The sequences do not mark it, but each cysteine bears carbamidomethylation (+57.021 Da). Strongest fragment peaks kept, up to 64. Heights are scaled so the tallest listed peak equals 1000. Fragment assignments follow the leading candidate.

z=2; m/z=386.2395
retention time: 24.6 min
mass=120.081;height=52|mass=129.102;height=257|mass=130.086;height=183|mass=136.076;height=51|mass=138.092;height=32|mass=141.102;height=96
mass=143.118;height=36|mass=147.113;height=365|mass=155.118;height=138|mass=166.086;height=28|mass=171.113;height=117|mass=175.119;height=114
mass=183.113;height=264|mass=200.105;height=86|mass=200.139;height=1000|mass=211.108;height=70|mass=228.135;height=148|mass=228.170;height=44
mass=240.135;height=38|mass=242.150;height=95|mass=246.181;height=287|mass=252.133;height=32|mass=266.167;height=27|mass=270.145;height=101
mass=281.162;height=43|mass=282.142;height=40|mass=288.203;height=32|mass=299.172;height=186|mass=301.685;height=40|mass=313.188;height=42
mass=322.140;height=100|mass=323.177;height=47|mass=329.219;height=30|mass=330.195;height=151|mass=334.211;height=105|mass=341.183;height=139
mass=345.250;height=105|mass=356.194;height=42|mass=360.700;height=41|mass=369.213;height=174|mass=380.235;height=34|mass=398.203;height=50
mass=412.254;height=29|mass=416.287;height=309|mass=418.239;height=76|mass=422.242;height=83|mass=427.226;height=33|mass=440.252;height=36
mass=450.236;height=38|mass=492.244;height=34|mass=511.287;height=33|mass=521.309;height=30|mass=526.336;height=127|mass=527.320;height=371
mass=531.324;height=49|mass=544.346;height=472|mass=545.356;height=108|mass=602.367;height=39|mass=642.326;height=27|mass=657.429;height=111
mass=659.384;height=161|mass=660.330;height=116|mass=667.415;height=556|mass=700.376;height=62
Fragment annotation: a2 200.139, y5 544.346, y5-17 527.320, y1 147.113, y2 246.181, y1-18 129.102, b3 299.172, y1-17 130.086, b2 228.135, VA internal 171.113, y3 345.250, AQ internal 200.105, b2-17 211.108, y2-18 228.170, b3-18 281.162, b3-17 282.142, VA-28 internal 143.118, b4 427.226
Likeliest peptide: QVAQVVK [80%]; alternatively VQQGIVK [15%]
Another sequence also explains some of the peaks.
Precursor neutral mass: 770.464 Da

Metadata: The sample originates from Dicentrarchus labrax. Experimental condition: material: blood serum. The digestion used trypsin. MS used: Orbitrap Exploris 480.